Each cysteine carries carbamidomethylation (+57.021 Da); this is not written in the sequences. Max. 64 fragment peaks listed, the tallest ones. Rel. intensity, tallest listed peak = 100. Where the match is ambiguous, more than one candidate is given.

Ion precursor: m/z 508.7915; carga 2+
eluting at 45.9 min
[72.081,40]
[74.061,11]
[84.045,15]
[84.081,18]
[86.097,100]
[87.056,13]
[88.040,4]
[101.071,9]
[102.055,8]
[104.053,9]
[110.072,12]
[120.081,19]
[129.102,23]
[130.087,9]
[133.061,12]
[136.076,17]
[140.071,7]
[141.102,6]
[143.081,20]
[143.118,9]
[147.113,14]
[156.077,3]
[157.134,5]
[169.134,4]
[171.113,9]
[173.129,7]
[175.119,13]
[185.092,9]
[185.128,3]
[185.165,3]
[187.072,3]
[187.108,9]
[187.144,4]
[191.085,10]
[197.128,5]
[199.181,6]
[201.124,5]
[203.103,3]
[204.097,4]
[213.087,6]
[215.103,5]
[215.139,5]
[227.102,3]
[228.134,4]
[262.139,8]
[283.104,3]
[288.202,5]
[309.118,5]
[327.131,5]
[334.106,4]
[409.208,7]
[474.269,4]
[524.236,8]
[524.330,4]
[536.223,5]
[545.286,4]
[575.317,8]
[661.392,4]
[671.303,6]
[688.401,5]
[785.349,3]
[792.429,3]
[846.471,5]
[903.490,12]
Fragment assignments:
m/z 74.061: imm(T)
m/z 84.045: imm(E-H2O)
m/z 86.097: imm(L/I)
m/z 102.055: imm(E)
m/z 143.118: a2
m/z 171.113: b2
m/z 175.119: y1
m/z 228.134: b3
m/z 288.202: y2
m/z 474.269: y4
m/z 575.317: y5
m/z 688.401: y6
m/z 846.471: y8
m/z 903.490: y9
Rank 1: IGGTITGELR [99%]
Chemical formula: C43H77N13O15
Monoisotopic mass: 1015.5662 Da
Mass error: +2.2 ppm
Backbone bonds with an ion: 8 of 9
From protein: Uncharacterized protein (GL50803_0096570, A8BN04)
Position in protein: 111-120
Observed mass: 1015.568 Da
Order taken from the database: G7-E8
Further peaks fit a co-eluting peptide: ETNFDFDK [z=2] - y1 147.113, y2 262.139, y3 409.208, y4 524.236, y5 671.303, y6 785.349

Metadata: The sample was obtained from Giardia lamblia ATCC 50803. Recorded for this sample: material: trophozoite cells; medium: TYI-S-33; strain: WB-C6; genotype: parental, metronidazole sensitive. The proteins had been digested by trypsin. Fragmentation by HCD; spectra measured on Q Exactive Plus.